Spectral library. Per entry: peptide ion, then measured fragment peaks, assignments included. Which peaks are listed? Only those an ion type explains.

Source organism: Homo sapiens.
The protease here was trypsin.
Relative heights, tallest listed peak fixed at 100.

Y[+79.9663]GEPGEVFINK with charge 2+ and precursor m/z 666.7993
#1 216.042 / 2 [a1]
#2 273.063 / 1 [a2]
#3 301.061 / 7 [b2]
#4 374.242 / 7 [y3]
#5 376.189 / 3 [EVF internal]
#6 383.196 / 3 [PGEV internal]
#7 402.105 / 1 [a3]
#8 430.102 / 23 [b3]
#9 443.739 / 1 [y8-NH3++]
#10 516.780 / 1 [y9++]
#11 521.309 / 19 [y4]
#12 527.151 / 3 [b4]
#13 530.262 / 4 [PGEVF internal]
#14 536.276 / 1 [y10-H2O++]
#15 620.378 / 10 [y5]
#16 657.797 / 1 [precursor-H2O++]
#17 658.301 / 2 [precursor-H2O++ isotope]
#18 713.222 / 5 [b6]
#19 749.417 / 4 [y6]
#20 806.446 / 11 [y7]
#21 812.284 / 7 [b7]
#22 885.482 / 4 [y8-H2O]
#23 886.471 / 1 [y8-NH3]
#24 903.493 / 100 [y8]
#25 959.358 / 5 [b8]
#26 1015.527 / 1 [y9-NH3]
#27 1032.535 / 7 [y9]
#28 1072.436 / 2 [b9]
#29 1089.568 / 1 [y10]
Conf.: 99%